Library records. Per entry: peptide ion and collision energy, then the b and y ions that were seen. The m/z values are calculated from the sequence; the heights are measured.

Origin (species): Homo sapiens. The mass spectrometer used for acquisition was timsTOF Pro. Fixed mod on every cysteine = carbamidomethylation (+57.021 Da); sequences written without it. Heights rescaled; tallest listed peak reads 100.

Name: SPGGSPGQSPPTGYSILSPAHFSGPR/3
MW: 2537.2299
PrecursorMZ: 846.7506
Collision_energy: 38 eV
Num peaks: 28
299.1350 96 b4+
329.1932 89 y3+
386.1670 88 b5+
416.2252 77 y4+
434.7249 91 y8++
478.2408 25 y9++
540.2413 77 b7+
563.2936 55 y5+
591.3250 69 y11++
634.8409 81 y12++
668.2998 37 b8+
700.3525 64 y6+
744.8834 45 y14++
755.3318 46 b9+
771.3896 69 y7+
868.4424 69 y8+
892.4600 76 y17++
935.9760 78 y18++
949.4374 55 b11+
955.4744 39 y9+
1028.5160 81 y20++
1050.4851 46 b12+
1068.5585 48 y10+
1077.0424 100 y21++
1107.5065 42 b13+
1268.6746 77 y12+
1270.5698 18 b14+
1357.6019 30 b15+

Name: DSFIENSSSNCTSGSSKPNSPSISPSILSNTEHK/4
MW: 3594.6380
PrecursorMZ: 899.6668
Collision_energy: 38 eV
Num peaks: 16
284.1717 35 y2+
350.1347 69 b3+
463.2187 38 b4+
514.2620 47 y4+
563.2986 61 y10++
592.2613 51 b5+
706.3043 31 b6+
715.3369 50 y6+
755.3990 100 y14++
1028.5371 62 y9+
1125.5898 53 y10+
1127.5691 60 y22++
1178.0930 71 y23++
1212.6219 58 y11+
1258.1083 56 y24++
1412.7380 6 y13+

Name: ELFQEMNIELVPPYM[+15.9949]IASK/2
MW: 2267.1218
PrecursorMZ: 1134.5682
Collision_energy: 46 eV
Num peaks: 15
418.2660 100 y4+
518.2609 32 b4+
565.3014 26 y5+
647.3035 78 b5+
778.3440 44 b6+
825.4175 41 y7+
892.3869 65 b7+
922.4703 75 y8+
1005.4710 28 b8+
1021.5387 72 y9+
1134.5135 17 b9+
1134.6228 32 y10+
1247.5977 51 b10+
1263.6653 25 y11+
1346.6660 13 b11+

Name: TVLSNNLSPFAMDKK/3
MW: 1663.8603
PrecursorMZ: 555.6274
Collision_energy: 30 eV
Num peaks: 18
314.2074 51 b3+
390.2347 32 y3+
401.2395 41 b4+
462.2364 47 y8++
515.2824 56 b5+
518.7784 56 y9++
521.2752 28 y4+
575.7999 67 y10++
592.3123 37 y5+
629.3253 50 b6+
676.3373 52 y12++
732.8794 36 y13++
739.3807 50 y6+
836.4335 100 y7+
923.4655 55 y8+
926.4942 34 b9+
1036.5496 22 y9+
1150.5925 11 y10+

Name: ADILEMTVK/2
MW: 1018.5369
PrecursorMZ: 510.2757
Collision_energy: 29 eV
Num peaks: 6
347.2289 16 y3+
478.2694 64 y4+
607.3120 99 y5+
720.3961 100 y6+
833.4801 41 y7+
948.5070 64 y8+

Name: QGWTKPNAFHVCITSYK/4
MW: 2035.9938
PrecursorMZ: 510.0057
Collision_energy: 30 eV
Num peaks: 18
310.1761 52 y2+
386.1889 30 y6++
397.2082 60 y3+
442.2247 33 b8++
498.2558 77 y4+
504.2526 72 y8++
584.2883 13 b10++
611.3399 33 y5+
613.3054 62 y10++
670.3268 100 y11++
698.3621 24 b6+
713.8379 61 b12++
718.8532 58 y12++
771.3705 37 y6+
870.4390 41 y7+
926.4642 24 y15++
1007.4979 34 y8+
1154.5663 37 y9+

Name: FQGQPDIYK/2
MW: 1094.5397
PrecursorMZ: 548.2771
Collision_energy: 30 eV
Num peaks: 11
276.1343 50 b2+
310.1761 20 y2+
333.1557 42 b3+
423.2602 49 y3+
538.2872 34 y4+
635.3399 100 y5+
673.2940 31 b6+
763.3985 29 y6+
820.4199 57 y7+
948.4785 40 y8+
949.4414 25 b8+